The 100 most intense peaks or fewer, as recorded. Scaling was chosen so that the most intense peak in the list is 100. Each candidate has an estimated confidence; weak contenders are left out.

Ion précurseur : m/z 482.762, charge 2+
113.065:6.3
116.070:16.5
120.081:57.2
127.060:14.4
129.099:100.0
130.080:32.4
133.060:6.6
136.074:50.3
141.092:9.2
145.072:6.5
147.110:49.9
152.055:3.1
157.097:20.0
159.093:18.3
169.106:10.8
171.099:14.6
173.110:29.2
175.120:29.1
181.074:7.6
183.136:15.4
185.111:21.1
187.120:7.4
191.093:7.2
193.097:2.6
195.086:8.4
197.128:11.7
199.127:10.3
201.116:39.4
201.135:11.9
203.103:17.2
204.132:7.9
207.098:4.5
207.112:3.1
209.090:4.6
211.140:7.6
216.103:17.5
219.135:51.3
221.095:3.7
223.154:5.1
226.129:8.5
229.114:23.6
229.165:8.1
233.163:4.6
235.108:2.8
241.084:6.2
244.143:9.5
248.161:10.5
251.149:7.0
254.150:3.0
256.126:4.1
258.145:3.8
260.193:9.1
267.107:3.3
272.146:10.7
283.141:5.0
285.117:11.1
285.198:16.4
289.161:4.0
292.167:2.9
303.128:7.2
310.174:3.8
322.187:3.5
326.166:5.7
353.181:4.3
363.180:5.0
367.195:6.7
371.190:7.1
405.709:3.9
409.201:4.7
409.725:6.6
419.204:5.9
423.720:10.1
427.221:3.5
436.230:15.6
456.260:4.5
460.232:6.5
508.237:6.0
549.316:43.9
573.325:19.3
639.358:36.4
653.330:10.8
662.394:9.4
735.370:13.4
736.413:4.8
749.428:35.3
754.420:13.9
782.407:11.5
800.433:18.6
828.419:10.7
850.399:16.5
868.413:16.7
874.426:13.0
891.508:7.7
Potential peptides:
#1 TNSILFGGR: firm, 99%
Modified residues: none
Share of listed intensity explained: 18%
Backbone bonds with an ion: 6 of 8
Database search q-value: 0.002
Order not fixed by the main ion series: T1-N2
Marked peaks:
175.120	y1
289.161	y3
436.230	y4
549.316	y5
662.394	y6
749.428	y7
303.128	b3
419.204	y4-17
423.720	y8-17(2+)
285.117	b3-18
120.081	Imm-F

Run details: The sample was digested using trypsin.